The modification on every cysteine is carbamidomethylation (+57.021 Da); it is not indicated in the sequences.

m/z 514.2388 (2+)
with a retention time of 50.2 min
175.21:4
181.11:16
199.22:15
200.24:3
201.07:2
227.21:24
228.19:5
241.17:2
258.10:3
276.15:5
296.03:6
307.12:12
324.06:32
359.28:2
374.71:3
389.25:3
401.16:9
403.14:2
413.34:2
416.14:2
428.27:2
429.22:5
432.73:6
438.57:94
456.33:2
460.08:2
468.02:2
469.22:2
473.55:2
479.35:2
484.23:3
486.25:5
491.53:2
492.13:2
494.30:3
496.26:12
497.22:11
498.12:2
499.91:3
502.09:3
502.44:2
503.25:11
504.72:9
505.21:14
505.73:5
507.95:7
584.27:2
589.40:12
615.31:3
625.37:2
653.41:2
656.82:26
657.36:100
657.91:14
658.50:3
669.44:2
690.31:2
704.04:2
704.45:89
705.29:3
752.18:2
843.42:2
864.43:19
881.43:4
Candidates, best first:
* YCDSLLEK (firm)
Modified residues: only the fixed ones
Mass error: -6.0 ppm
Share of listed intensity explained: 33%
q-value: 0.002
Observed mass: 1026.463 Da
Residues the ladder does not order: none
Assigned peaks: 258.10 = y2-H2O+; 276.15 = y2+; 296.03 = a2+; 307.12 = b2-NH3+; 324.06 = b2+; 389.25 = y3+; 432.73 = y7++; 484.23 = y4-H2O+; 502.44 = y4+; 505.21 = p-H2O++; 589.40 = y5+; 704.45 = y6+; 705.29 = y6+ 13C; 752.18 = b6+; 864.43 = y7+; 881.43 = b7+

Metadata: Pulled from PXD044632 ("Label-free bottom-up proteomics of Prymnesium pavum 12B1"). Sample origin: Prymnesium parvum. Experimental condition: strain: 12B1; material: lyophilized cell pellet; extract: tryptic peptides (urea/SDS lysate). The proteins had been digested by trypsin. Mass spectrometer: Orbitrap Fusion. Fragmentation method: CID. Low-resolution MS/MS; allow 0.5 m/z on fragment masses.